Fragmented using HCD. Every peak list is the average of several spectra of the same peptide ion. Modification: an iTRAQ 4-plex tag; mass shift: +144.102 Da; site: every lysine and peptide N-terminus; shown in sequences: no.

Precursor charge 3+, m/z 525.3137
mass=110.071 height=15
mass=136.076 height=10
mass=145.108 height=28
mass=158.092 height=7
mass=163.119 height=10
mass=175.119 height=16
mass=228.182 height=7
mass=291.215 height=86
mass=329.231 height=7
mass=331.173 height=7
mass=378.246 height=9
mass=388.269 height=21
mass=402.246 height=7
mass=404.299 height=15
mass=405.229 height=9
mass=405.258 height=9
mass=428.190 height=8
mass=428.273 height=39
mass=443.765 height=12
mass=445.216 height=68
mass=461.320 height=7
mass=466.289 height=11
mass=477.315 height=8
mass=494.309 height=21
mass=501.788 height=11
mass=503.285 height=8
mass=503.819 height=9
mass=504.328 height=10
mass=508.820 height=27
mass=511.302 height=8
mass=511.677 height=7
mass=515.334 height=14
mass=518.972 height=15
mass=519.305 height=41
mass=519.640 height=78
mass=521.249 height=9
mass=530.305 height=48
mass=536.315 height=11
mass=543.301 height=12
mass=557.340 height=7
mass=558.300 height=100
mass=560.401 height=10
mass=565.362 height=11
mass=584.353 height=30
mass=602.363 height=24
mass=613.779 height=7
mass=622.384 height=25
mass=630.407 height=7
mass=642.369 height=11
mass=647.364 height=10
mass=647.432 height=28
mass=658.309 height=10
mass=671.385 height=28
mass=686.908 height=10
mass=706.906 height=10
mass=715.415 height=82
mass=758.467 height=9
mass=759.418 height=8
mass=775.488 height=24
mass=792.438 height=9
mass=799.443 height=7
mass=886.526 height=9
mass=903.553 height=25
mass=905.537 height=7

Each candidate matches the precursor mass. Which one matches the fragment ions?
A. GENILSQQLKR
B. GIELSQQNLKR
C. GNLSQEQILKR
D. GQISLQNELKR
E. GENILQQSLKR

Best fit: E

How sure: 99%
Fragment matches:
  175.119 y_1
  560.401 y_3
  647.432 y_4
  775.488 y_5
  903.553 y_6
  508.820 y_7^2+
  565.362 y_8^2+
  622.384 y_9^2+
  686.908 y_10^2+
  331.173 b_2
  445.216 b_3
  558.300 b_4
  671.385 b_5
  799.443 b_6
  158.092 y_1-NH3
  630.407 y_4-NH3
  758.467 y_5-NH3
  886.526 y_6-NH3
  443.765 y_6-NH3^2+
  428.190 b_3-NH3
  530.305 a_4
  519.305 p-H2O^3+
  519.640 p-NH3^3+
  145.108 whole tag